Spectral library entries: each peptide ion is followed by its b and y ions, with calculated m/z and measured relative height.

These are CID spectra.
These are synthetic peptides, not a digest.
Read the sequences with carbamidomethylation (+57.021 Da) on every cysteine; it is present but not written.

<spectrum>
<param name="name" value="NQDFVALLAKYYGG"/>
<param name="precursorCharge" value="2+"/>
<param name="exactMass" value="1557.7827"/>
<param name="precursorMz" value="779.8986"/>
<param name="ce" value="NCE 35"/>
<mz>243.109 296.124 358.136 386.205 459.187 478.266 505.204 550.809 587.282 601.334 604.273 632.340 658.320 675.310 713.872 722.877 742.383 771.404 788.394 884.488 901.478 955.525 972.515 1054.593 1100.610 1201.662 1263.673 1316.688 1426.737 1444.747</mz>
<intensity>35 113 68 2 95 6 87 87 633 14 155 383 999 150 707 20 330 340 104 548 420 682 421 205 162 77 533 111 28 1</intensity>
<ion>"b2" "y3" "b3" "y7++" "y4" "y9++" "b4" "b10++" "y5" "y11++" "b5" "b11++" "y6" "b6" "b12++" "y13++" "b13++" "y7" "b7" "y8" "b8" "y9" "b9" "y10" "b10" "y11" "b11" "y12" "b12" "y13"</ion>
</spectrum>

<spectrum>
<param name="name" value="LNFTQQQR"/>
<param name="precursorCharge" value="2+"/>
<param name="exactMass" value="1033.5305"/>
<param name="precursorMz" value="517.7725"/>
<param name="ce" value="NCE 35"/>
<mz>175.119 228.134 280.151 303.178 375.203 404.209 431.236 461.230 476.250 559.295 604.309 660.342 732.367 807.411 860.426 921.454</mz>
<intensity>68 412 6 160 212 255 337 164 89 280 85 664 80 999 70 43</intensity>
<ion>"y1" "b2" "y4++" "y2" "b3" "y6++" "y3" "y7++" "b4" "y4" "b5" "y5" "b6" "y6" "b7" "y7"</ion>
</spectrum>

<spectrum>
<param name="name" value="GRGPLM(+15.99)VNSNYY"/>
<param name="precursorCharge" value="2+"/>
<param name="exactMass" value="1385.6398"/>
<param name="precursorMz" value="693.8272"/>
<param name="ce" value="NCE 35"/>
<mz>214.130 271.151 345.145 364.200 368.204 421.221 459.187 464.737 481.288 521.759 546.219 603.290 628.324 660.262 665.316 727.392 759.331 841.435 906.366 928.467 1019.450 1042.510 1116.503 1173.525 1205.573</mz>
<intensity>12 2 120 2 3 5 13 10 75 47 41 999 111 39 12 141 42 122 27 55 1 147 5 31 18</intensity>
<ion>"b2" "b3" "y2" "b7++" "b4" "b8++" "y3" "b9++" "b5" "b10++" "y4" "b11++" "b6" "y5" "y11++" "b7" "y6" "b8" "y7" "b9" "y8" "b10" "y9" "y10" "b11"</ion>
</spectrum>

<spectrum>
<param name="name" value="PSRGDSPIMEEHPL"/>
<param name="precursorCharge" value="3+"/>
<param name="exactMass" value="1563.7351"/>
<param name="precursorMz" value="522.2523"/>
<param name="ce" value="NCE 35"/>
<mz>171.100 185.092 199.611 229.155 248.132 257.124 300.640 312.653 341.193 349.167 366.214 378.173 398.215 405.709 434.715 471.229 483.242 495.256 513.242 535.750 584.271 600.272 600.274 612.782 624.299 668.801 690.832 697.326 717.328 734.348 755.339 810.410 868.423 941.451 965.476 1052.508 1070.494 1199.536</mz>
<intensity>1 7 2 105 4 71 31 9 82 841 29 338 18 513 15 325 177 194 206 61 2 166 166 4 402 315 7 9 15 21 999 301 71 18 10 16 2 4</intensity>
<ion>"b3++" "b2" "b4++" "y2" "y4++" "b5++" "b6++" "y5++" "b3" "b7++" "y3" "y6++" "b4" "b8++" "y7++" "b9++" "y8++" "y4" "b5" "b10++" "y10++" "b11++" "b6" "y11++" "y5" "b12++" "y12++" "b7" "b13++" "y13++" "y6" "b8" "y7" "b9" "y8" "y9" "b10" "b11"</ion>
</spectrum>